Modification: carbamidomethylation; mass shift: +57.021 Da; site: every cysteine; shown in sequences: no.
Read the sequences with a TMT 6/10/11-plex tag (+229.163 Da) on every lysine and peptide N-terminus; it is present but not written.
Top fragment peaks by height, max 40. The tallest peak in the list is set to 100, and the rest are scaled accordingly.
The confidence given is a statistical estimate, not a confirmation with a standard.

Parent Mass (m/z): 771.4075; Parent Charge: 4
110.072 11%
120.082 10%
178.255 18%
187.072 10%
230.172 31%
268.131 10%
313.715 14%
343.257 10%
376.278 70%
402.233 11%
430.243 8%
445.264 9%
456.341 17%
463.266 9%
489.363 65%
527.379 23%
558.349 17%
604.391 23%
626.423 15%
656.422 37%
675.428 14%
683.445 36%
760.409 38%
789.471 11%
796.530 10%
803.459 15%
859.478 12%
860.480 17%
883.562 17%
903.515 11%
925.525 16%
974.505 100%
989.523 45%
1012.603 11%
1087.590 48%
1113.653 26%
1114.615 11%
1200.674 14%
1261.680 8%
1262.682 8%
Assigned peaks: 120.082 F immonium | 187.072 internal GE | 230.172 tag ion | 343.257 b(1) | 376.278 y(1) | 456.341 b(2) | 489.363 y(2) | 527.379 b(3) | 604.391 y(3) | 656.422 b(4) | 675.428 y(4) | 789.471 y(5) | 803.459 b(5) | 860.480 b(6) | 903.515 y(6) | 925.525 b(7)-CH4SO | 989.523 b(7) | 1114.615 y(9)-CH4SO | 1261.680 y(10)-CH4SO | 1262.682 y(10)-CH4SO 13C
Likeliest peptide: LLAEM(ox)GEIAEGPSTIFGM(ox)ANNADLK
Est. probability: 99%
Modified residues: oxidation on M5 and oxidation on M18
Mass error: +7.8 ppm
Bonds covered: 13 of 24
Protein: Oligopeptidase F (Dhaf_3050, B8G012)
Residues: 160-184
Species: Desulfitobacterium hafniense
Neutral mass: 3081.601 Da
Stretches of unproven order: I8-A19
Apparently also in the isolation window: NTISDVDLITESLGHIK, 3+, precursor 771.78. Ions: 445.264 b(2) | 558.349 b(3) | 626.423 y(3) | 683.445 y(4) | 760.409 b(5) | 796.530 y(5) | 859.478 b(6) | 883.562 y(6) | 974.505 b(7) | 1012.603 y(7) | 1087.590 b(8) | 1113.653 y(8) | 1200.674 b(9)

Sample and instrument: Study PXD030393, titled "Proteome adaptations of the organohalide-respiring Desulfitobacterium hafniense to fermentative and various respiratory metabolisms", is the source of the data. The specimen is from Desulfitobacterium hafniense DCB-2. The sample: strain: DCB-2; material: cells; extract: OFF-Gel peptide fraction; fraction: 01. The protease here was trypsin. Precursors were fragmented using HCD; instrument: Orbitrap Fusion Lumos.